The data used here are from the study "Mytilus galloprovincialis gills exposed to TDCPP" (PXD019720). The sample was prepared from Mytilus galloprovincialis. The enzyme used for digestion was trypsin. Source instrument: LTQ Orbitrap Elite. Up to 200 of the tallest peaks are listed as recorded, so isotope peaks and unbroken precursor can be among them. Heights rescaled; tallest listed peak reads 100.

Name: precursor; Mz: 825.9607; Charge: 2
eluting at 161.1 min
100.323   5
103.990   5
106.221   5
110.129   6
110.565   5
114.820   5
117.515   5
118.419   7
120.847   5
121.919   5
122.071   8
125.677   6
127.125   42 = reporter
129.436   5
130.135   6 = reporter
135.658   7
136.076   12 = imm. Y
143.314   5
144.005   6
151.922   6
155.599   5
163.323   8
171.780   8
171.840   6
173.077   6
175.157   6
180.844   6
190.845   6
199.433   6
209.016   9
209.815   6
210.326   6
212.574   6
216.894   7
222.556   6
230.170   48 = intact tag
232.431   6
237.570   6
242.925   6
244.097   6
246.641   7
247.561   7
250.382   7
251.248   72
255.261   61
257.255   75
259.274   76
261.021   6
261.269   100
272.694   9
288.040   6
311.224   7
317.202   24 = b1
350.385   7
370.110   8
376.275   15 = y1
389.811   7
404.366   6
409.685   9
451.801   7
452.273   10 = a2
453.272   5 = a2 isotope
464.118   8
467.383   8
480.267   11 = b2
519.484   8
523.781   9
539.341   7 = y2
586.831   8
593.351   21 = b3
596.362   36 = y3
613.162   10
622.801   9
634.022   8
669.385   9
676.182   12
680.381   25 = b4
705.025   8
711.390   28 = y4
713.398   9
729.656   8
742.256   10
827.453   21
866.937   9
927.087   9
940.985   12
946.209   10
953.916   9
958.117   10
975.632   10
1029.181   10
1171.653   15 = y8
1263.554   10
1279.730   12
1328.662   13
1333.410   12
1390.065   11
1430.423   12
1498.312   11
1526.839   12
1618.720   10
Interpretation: [TMT6plex]-SYLSFLDGYK[TMT6plex]
Confidence: firm, 99%
PTMs: a TMT 6/10/11-plex tag on the N-terminus and a TMT 6/10/11-plex tag on K10 | Formula: C73[13C]8H121N13[15N]2O21 | Theoretical neutral mass: 1649.9071 Da | Precursor mass error: -0.1 ppm | Bonds covered: 8 of 9 | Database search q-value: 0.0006 | From protein: Core-binding (CB) domain-containing protein (MGAL_10B001371, A0A8B6G6U8) | Precursor neutral mass: 1649.907 Da